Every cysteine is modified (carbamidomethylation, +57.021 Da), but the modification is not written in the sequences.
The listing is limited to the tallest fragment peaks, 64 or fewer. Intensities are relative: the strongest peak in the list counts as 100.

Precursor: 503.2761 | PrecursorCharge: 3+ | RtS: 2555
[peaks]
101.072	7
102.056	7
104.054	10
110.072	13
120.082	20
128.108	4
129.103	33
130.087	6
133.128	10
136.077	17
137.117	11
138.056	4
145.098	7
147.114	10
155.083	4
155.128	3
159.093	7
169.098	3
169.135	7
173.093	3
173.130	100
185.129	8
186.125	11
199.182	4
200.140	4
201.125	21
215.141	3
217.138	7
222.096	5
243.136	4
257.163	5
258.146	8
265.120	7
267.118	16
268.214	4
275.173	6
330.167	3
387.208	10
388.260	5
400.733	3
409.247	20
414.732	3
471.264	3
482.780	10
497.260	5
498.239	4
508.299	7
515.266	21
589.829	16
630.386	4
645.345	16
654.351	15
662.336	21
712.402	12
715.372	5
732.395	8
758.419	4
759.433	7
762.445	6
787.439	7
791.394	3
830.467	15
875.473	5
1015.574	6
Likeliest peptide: SLEYGKAELEIQK, high, 99%
Chemical formula: C67H110N16O23
Explained intensity: 51%
Backbone bonds with an ion: 9 of 12
Protein's organism: Homo sapiens
Observed mass: 1506.806 Da
Fragment matches: 101.072: imm. Q; 102.056: imm. E; 129.103: y(1)-H2O; 130.087: y(1)-NH3; 136.077: imm. Y; 147.114: y(1); 173.130: a(2); 186.125: int. GK; 200.140: int. KA; 201.125: b(2); 215.141: int. LE-CO; 243.136: int. LE; 257.163: y(2)-H2O; 258.146: y(2)-NH3; 275.173: y(2); 330.167: b(3); 388.260: y(3); 508.299: y(9)++; 589.829: y(10)++; 630.386: y(5); 645.345: y(11)-H2O++; 654.351: y(11)++; 759.433: y(6); 830.467: y(7)

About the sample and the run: The sample was obtained from Homo sapiens. Sample conditions: extract: whole proteome; method: triplex SILAC (light/medium/heavy), basic reversed-phase fractionation, Q Exactive; silac mix: light DMSO, medium lenalidomide 1 uM, heavy lenalidomide 10 uM; fraction: 18. Fragmentation was done with HCD.